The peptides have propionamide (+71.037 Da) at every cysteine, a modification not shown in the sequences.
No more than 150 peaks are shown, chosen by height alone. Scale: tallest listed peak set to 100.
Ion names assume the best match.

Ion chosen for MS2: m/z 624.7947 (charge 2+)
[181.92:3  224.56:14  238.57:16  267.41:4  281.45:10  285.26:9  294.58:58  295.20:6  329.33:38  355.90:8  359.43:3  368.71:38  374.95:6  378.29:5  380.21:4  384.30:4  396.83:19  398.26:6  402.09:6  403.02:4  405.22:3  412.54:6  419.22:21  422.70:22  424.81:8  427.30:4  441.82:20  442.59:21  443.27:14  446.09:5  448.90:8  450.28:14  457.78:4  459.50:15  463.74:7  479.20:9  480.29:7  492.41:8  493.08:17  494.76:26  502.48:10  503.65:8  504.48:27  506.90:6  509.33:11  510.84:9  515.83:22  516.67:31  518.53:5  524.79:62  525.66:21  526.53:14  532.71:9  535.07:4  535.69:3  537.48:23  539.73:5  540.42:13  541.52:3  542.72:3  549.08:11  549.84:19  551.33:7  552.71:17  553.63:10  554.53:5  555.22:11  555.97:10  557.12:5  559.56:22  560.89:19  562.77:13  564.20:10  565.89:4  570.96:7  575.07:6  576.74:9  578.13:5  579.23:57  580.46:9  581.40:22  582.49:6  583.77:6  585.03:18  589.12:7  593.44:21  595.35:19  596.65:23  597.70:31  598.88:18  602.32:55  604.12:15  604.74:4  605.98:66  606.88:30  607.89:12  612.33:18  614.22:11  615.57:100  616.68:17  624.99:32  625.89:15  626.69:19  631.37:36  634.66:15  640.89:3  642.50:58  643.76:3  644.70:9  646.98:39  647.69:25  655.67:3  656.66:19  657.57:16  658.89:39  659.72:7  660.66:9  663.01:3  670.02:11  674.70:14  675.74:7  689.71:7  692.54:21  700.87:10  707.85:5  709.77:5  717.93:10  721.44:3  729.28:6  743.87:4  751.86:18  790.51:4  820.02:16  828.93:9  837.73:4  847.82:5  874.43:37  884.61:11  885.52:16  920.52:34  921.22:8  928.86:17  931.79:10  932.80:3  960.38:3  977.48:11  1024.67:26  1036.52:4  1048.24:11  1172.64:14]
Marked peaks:
m/z 329.33: y(3)
m/z 524.79: y(9)^2+
m/z 581.40: y(10)^2+
m/z 602.32: b(5)
m/z 615.57: precursor-18^2+
m/z 646.98: y(6)
m/z 729.28: b(7)-17
m/z 874.43: y(8)
m/z 920.52: b(8)
m/z 960.38: b(9)-17
m/z 977.48: b(9)
Peptide: SLCNLGSCGPR
ID confidence: 99%
Modified residues: only the fixed ones
Molecular formula: C49H85N17O17S2
Calculated mass: 1247.5751 Da
Precursor mass error: -0.2 ppm
Explained intensity: 18%
Backbone bonds with an ion: 6 of 10
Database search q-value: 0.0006
Measured neutral mass: 1247.575 Da
Residues the ladder does not order: N4-L5, G6-C8, P10-R11

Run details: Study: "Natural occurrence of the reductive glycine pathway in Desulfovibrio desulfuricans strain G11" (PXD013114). The analysed material came from Desulfovibrio falkowii. The sample: strain: G11 (DSM 7057); material: cells; medium: heterotrophic (acetate/H2/CO2/sulphate); time: late exponential phase. Proteolysis: trypsin. Instrument: LTQ Orbitrap (fragmentation by CID). Fragment masses are of low resolution, good to about 0.5 m/z.